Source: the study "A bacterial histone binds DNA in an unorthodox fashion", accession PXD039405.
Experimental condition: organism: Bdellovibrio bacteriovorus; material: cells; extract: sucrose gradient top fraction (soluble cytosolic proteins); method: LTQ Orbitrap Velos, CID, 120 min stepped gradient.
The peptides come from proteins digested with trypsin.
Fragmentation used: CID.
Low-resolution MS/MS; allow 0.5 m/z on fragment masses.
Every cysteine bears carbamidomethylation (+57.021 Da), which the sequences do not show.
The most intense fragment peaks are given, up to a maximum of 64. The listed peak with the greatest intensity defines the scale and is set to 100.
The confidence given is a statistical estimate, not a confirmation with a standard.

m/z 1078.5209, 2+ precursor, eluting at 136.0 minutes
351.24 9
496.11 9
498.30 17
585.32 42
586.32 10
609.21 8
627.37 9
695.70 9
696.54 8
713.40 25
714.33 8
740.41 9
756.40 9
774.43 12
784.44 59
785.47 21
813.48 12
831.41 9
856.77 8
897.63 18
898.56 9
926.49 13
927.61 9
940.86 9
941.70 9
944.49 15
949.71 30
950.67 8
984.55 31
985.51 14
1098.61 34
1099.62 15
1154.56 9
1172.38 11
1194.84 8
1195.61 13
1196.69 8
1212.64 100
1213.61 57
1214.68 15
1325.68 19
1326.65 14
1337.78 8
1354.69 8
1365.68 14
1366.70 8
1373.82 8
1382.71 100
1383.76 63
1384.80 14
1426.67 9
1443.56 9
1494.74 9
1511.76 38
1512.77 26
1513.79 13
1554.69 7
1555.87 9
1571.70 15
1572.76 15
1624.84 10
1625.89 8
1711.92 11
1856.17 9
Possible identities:
1. EEWSLEGLNNSLAQSFGFK (99%)
Modified residues: none
Formula: C97H142N24O32
Theoretical neutral mass: 2155.0222 Da
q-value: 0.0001
Protein match: Protein translocase subunit SecA (secA, Q6MR29)
Location: 686-704
Observed mass: 2155.027 Da
Residues the ladder does not order: G17-K19
Peak assignments:
y3	351.24
y4	498.30
y5	585.32
y5 iso1	586.32
b5-H2O	627.37
y6	713.40
y6 iso1	714.33
b6-H2O or y14++	756.40
b6	774.43
y7	784.44
y7 iso1	785.47
b7	831.41
y16++	856.77
y8	897.63
y8 iso1	898.56
b8-H2O	926.49
b8-H2O iso1	927.61
b8	944.49
y17++	949.71
y9	984.55
y9 iso1	985.51
y10	1098.61
y10 iso1	1099.62
b10-H2O	1154.56
y11-NH3	1195.61
y11-NH3 iso1	1196.69
y11	1212.64
y11 iso1	1213.61
y12	1325.68
y12 iso1	1326.65
b12-H2O	1354.69
y13-NH3	1365.68
y13-NH3 iso1	1366.70
y13	1382.71
y13 iso1	1383.76
b13-NH3	1426.67
b13	1443.56
y14-NH3	1494.74
y14	1511.76
y14 iso1	1512.77
b14-NH3	1554.69
b14	1571.70
b14 iso1	1572.76
y15	1624.84
y15 iso1	1625.89
y16	1711.92